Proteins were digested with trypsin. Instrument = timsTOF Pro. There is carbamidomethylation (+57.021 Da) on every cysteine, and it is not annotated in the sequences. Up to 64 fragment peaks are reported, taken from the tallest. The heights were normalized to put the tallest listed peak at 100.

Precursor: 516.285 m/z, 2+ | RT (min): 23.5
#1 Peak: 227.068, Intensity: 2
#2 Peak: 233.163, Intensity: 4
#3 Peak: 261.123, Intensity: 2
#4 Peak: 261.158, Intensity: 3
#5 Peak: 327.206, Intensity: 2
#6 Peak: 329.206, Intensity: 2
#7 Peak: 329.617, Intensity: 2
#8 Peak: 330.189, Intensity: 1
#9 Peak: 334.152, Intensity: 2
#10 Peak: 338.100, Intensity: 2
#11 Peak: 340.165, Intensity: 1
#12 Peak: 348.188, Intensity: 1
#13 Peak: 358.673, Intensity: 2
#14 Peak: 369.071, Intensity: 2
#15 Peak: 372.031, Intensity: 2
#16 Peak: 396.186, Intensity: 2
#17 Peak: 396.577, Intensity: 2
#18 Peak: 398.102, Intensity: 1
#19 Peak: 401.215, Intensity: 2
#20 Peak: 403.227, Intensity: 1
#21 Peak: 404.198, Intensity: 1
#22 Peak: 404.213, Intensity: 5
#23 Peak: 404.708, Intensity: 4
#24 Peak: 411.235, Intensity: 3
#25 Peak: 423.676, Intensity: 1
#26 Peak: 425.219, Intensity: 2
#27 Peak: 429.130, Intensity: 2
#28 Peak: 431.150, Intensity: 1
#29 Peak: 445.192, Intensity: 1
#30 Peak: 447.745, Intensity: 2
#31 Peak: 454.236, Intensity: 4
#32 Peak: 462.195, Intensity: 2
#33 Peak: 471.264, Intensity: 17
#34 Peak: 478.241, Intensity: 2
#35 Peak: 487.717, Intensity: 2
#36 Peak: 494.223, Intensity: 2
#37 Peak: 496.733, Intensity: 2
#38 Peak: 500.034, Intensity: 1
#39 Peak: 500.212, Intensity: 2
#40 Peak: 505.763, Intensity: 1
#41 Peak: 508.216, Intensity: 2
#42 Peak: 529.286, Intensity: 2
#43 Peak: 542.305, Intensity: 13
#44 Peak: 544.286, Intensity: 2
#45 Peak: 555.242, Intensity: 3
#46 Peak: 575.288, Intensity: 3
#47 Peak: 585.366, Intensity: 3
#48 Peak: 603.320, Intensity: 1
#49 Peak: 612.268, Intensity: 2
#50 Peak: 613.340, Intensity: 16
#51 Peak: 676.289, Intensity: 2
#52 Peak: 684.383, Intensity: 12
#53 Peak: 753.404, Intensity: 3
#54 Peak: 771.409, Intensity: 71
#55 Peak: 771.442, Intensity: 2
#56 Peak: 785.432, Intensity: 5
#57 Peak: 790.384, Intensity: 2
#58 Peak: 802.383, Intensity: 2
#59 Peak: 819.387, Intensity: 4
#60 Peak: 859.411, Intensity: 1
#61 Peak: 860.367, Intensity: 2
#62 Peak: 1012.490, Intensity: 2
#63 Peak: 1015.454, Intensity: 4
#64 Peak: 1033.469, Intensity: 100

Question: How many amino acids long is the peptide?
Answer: The peptide has 10 residues.

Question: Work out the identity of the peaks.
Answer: {"a2": 233.163, "b2": 261.158, "b3": 348.188, "b4-H2O": 401.215, "y4-NH3": 454.236, "y4": 471.264, "y5": 542.305, "y6": 613.340, "y7": 684.383, "y8-H2O": 753.404, "y8": 771.409}

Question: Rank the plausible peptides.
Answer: FISAAAPQAR (0.99)

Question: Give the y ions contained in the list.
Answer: y4, y5, y6, y7 and y8.

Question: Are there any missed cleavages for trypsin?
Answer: It has none.

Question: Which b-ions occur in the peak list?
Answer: b2 and b3.

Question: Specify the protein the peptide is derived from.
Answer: Fe-S cluster assembly ABC-type transport system, permease and ATPase components (CCNA_01374, A0A0H3C7S0), residues 128 to 137.